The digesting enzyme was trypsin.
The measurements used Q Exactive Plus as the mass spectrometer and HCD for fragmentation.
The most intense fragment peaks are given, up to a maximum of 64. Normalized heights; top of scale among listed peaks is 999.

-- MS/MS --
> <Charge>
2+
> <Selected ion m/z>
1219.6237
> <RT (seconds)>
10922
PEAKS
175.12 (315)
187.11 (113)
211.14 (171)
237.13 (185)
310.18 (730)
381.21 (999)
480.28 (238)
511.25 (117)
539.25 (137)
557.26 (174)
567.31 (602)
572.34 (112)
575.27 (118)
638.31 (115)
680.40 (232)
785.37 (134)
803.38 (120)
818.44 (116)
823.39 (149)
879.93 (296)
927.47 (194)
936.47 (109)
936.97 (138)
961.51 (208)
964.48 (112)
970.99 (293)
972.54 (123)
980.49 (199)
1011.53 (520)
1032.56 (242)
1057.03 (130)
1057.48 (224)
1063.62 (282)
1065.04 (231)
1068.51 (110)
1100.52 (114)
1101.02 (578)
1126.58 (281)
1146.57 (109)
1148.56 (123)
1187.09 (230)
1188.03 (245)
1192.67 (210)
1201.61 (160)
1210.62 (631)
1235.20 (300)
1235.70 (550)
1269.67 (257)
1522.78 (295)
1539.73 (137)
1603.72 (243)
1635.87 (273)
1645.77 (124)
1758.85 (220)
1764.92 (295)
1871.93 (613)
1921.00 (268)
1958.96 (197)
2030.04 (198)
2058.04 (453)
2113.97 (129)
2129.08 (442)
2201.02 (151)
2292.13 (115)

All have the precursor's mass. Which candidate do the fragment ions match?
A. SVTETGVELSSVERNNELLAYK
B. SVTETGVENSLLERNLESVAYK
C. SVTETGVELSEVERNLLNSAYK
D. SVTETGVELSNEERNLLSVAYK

D; SVTETGVELSNEERNLLSVAYK.

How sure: 99%
Peak labels: 310.18 = y2, 381.21 = y3, 480.28 = y4, 567.31 = y5, 680.40 = y6, 1063.62 = y9, 1192.67 = y10, 1522.78 = y13, 1635.87 = y14, 818.44 = y14++, 1764.92 = y15, 1921.00 = y17, 1011.53 = y18++, 1126.58 = y20++, 187.11 = b2, 575.27 = b6, 803.38 = b8, 1645.77 = b15, 823.39 = b15++, 1758.85 = b16, 879.93 = b16++, 1871.93 = b17, 936.47 = b17++, 1958.96 = b18, 2058.04 = b19, 2129.08 = b20, 1065.04 = b20++, 2292.13 = b21, 1146.57 = b21++, 557.26 = b6-H2O, 785.37 = b8-H2O, 1100.52 = b11-NH3, 927.47 = b17-H2O++, 970.99 = b18-H2O++, 2030.04 = a19, 1210.62 = precursor-H2O++, 936.97 = b17++ iso1